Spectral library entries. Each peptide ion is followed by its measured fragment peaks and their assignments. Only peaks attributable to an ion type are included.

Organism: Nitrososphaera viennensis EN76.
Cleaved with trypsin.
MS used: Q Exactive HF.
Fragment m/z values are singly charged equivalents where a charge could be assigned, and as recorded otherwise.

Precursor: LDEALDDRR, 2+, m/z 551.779
    86.097(267) imm. L/I
    112.087(48) imm. R-NH3
    175.119(109) y1
    201.123(42) a2
    229.118(77) b2
    331.220(145) y2
    358.161(37) b3
    428.719(27) y7-H2O^2+
    429.196(29) b4
    446.246(28) y3
    495.237(30) y8^2+
    728.366(30) y6-NH3
    745.394(104) y6
    874.438(283) y7
    972.439(33) y8-NH3
    1102.549(999) precursor
Posterior probability: 99%

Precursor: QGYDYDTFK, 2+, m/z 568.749
    84.045(156) imm. Q-NH3
    84.081(176) imm. K-NH3
    101.071(138) a1
    120.081(244) imm. F
    129.102(260) y1-H2O
    130.086(179) y1-NH3
    136.076(999) imm. Y
    147.113(344) y1
    158.093(49) a2
    168.077(128) b2-H2O
    169.061(105) b2-NH3
    186.088(78) b2
    251.102(58) int. YD-CO
    276.169(57) y2-H2O
    279.097(110) int. YD
    294.181(256) y2
    332.123(135) b3-NH3
    395.229(267) y3
    446.167(126) b4-H2O
    447.149(166) b4-NH3
    510.256(267) y4
    673.319(373) y5
    724.257(218) b6-H2O
    770.333(96) y6-H2O
    788.345(431) y6
    825.303(110) b7-H2O
    951.410(104) y7
    1008.430(127) y8
Posterior probability: 99%

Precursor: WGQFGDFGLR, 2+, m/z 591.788
    84.045(127) imm. Q-NH3
    86.097(598) imm. L/I
    101.071(330) imm. Q
    120.081(139) imm. F
    159.092(999) imm. W
    175.119(231) y1
    244.108(209) b2
    345.224(116) y3
    355.140(188) b3-NH3
    372.167(183) b3
    492.292(720) y4
    607.318(81) y5
    664.340(587) y6
    811.409(792) y7
    921.458(209) y8-H2O
    922.443(99) y8-NH3
    939.467(225) y8
    979.462(73) y9-NH3
    996.488(922) y9
Posterior probability: 99%

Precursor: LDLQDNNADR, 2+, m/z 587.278
    84.045(36) imm. Q-NH3
    86.097(999) imm. L/I
    101.071(88) imm. Q
    175.119(320) y1
    201.123(257) a2
    229.118(354) b2
    242.149(79) int. LQ
    290.145(88) y2
    342.199(99) b3
    357.175(48) int. DLQ
    361.182(67) y3
    416.679(51) y7^2+
    473.219(55) y8^2+
    475.227(69) y4
    589.268(318) y5
    687.266(33) y6-NH3
    704.295(827) y6
    814.340(127) y7-H2O
    815.328(256) y7-NH3
    832.354(497) y7
    945.438(274) y8
    1043.430(46) y9-NH3
    1060.464(241) y9
Posterior probability: 99%